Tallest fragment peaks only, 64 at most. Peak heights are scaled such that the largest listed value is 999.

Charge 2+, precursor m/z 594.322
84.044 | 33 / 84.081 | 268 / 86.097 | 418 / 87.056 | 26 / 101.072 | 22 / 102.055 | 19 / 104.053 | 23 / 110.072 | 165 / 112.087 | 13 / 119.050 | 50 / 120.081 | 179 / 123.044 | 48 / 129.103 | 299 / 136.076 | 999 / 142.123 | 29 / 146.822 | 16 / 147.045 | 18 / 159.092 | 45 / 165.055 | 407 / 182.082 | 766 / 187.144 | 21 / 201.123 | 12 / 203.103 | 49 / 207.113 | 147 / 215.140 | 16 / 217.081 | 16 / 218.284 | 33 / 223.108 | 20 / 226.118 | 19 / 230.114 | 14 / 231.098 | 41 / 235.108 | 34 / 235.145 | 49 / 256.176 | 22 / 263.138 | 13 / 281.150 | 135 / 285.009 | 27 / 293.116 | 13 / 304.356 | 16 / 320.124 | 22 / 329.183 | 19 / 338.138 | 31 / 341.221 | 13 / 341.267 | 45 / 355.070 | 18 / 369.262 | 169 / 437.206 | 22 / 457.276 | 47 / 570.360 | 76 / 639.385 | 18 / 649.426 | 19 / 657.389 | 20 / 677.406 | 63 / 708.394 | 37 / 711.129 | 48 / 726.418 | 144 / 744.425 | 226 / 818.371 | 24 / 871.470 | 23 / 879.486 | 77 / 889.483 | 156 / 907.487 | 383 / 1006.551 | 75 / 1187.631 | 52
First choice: KTQVLSSYVY
Confidence: 99%
Modifications: none; Explained intensity: 63%; Bonds covered: 6 of 9; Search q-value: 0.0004; Organism: Homo sapiens; Observed mass: 1186.629 Da; Residues the ladder does not order: K1-V4
Assignments:
84.044 | 33 Imm-Q-NH3 / 84.081 | 268 Imm-K-NH3 / 86.097 | 418 Imm-L/I / 87.056 | 26 ? / 101.072 | 22 Imm-Q / 102.055 | 19 ? / 104.053 | 23 ? / 110.072 | 165 ? / 112.087 | 13 ? / 119.050 | 50 ? / 120.081 | 179 ? / 123.044 | 48 ? / 129.103 | 299 ? / 136.076 | 999 Imm-Y / 142.123 | 29 ? / 146.822 | 16 ? / 147.045 | 18 ? / 159.092 | 45 ? / 165.055 | 407 ? / 182.082 | 766 y1 / 187.144 | 21 ? / 201.123 | 12 internal LS / 203.103 | 49 ? / 207.113 | 147 ? / 215.140 | 16 ? / 217.081 | 16 ? / 218.284 | 33 ? / 223.108 | 20 ? / 226.118 | 19 ? / 230.114 | 14 internal TQ / 231.098 | 41 ? / 235.108 | 34 ? / 235.145 | 49 ? / 256.176 | 22 ? / 263.138 | 13 y2-H2O / 281.150 | 135 y2 / 285.009 | 27 ? / 293.116 | 13 ? / 304.356 | 16 ? / 320.124 | 22 ? / 329.183 | 19 internal TQV / 338.138 | 31 ? / 341.221 | 13 ? / 341.267 | 45 ? / 355.070 | 18 ? / 369.262 | 169 ? / 437.206 | 22 internal SSYV / 457.276 | 47 b4 / 570.360 | 76 b5 / 639.385 | 18 b6-H2O / 649.426 | 19 ? / 657.389 | 20 b6 / 677.406 | 63 ? / 708.394 | 37 ? / 711.129 | 48 ? / 726.418 | 144 b7-H2O / 744.425 | 226 b7 / 818.371 | 24 ? / 871.470 | 23 ? / 879.486 | 77 a8 / 889.483 | 156 b8-H2O / 907.487 | 383 b8 / 1006.551 | 75 b9 / 1187.631 | 52 precursor

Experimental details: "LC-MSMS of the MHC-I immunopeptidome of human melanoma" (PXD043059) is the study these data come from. Species: Homo sapiens. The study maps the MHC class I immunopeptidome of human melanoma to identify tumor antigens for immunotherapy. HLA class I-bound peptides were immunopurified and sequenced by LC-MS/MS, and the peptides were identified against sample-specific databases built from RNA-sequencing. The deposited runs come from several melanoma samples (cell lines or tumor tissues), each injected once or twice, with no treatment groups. Recorded for this sample: extract: MHC class I immunoprecipitated peptides. No enzymatic digestion preceded the measurement of these peptides. The instrument was orbitrap.